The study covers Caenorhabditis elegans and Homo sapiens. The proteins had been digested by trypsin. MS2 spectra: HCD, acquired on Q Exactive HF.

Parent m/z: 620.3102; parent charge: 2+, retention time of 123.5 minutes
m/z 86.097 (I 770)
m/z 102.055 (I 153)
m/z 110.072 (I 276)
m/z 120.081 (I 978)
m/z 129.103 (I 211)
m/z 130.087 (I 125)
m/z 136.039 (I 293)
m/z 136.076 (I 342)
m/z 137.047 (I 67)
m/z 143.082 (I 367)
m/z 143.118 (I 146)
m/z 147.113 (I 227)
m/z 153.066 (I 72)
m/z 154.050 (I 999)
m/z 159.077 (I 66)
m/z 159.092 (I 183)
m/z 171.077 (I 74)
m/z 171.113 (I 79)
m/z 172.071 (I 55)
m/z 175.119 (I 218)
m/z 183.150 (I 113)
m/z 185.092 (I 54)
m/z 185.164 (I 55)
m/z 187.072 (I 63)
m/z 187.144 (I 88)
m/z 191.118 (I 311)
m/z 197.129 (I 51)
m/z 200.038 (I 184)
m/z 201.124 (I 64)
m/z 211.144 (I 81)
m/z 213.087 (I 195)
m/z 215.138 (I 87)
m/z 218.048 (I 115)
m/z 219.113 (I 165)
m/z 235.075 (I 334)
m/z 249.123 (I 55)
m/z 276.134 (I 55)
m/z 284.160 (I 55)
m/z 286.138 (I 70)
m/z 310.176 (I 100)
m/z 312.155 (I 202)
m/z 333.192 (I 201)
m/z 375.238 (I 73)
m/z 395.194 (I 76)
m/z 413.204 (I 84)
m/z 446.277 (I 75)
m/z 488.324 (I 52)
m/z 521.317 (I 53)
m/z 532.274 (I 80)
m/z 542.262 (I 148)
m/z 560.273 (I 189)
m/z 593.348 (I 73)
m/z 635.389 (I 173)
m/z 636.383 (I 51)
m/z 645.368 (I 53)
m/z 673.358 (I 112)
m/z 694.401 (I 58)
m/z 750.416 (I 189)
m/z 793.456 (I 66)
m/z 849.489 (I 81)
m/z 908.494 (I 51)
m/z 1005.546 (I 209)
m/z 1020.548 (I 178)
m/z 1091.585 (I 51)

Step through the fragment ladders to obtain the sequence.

In neutral form, the 2+ precursor at m/z 620.3102 has a mass of 1238.606 Da.

y ladder (C-terminus first), start = water + proton (19.018):
y1 147.113: +128.095 = K
y2 333.192: +186.079 = W
y3 446.277: +113.085 = L/I
y4 593.348: +147.071 = F
y5 694.401: +101.053 = T
y6 793.456: +99.055 = V
y7 908.494: +115.038 = D
y8 1005.546: +97.052 = P
What remains between the final y ion and the whole peptide (MH+)? 234.07 = a gap, perhaps M(+15.99) + S

From these steps alone: {234.07}PDVTFLWK. Read L as L or I.

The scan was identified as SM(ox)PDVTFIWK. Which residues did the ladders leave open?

234.07 Da is SM(ox), whose residues add up to 234.067.
Whole peptide: calculated 1238.601 Da, measured 1238.606.

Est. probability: 0.99
Fragment assignments: 120.081 F immonium | 86.097 L/I immonium | 235.075 b2 | 147.113 y1 | 129.103 y1-H2O | 1005.546 y8 | 312.155 int PDV | 333.192 y2 | 560.273 int PDVTF | 159.092 W immonium | 130.087 y1-NH3 | 673.358 int PDVTFI | 413.204 int PDVT | 446.277 y3 | 171.077 b2-CH4SO | 593.348 y4 | 793.456 y6 | 694.401 y5 | 908.494 y7